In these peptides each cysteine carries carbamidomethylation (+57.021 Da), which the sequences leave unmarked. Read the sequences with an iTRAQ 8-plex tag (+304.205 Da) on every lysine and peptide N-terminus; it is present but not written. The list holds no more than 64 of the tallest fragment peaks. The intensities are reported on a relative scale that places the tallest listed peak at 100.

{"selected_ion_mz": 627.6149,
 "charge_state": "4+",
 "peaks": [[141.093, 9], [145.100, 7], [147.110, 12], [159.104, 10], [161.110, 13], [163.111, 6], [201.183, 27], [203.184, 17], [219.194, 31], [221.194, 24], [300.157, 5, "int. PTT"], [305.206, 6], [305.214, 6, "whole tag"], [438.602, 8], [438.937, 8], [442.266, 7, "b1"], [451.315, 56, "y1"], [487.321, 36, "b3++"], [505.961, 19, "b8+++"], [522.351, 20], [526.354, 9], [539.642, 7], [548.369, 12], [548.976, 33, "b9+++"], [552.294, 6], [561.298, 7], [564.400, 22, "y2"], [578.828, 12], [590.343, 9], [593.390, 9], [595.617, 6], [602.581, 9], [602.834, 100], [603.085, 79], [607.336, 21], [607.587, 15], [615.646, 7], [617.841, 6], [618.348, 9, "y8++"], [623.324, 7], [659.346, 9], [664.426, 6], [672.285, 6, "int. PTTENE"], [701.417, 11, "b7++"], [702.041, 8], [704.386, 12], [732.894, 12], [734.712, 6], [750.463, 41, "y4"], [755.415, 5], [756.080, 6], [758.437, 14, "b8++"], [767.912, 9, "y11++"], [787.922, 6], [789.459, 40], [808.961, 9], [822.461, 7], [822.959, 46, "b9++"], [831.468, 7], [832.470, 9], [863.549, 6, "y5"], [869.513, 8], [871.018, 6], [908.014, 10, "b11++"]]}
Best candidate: HVKPTTENEIGEIK 0.99
Elemental formula: C90[13C]21H187N28[15N]3O33
Monoisotopic mass: 2506.4523 Da
Matched intensity: 33%
Neutral mass: 2506.430 Da

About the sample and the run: The sample was sourced from Phaeodactylum tricornutum. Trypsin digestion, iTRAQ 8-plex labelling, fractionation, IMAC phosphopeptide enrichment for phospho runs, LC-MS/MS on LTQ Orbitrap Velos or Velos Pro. Conditions of this sample: material: cells; fraction: fraction 1. Spectra were acquired on LTQ Orbitrap Velos.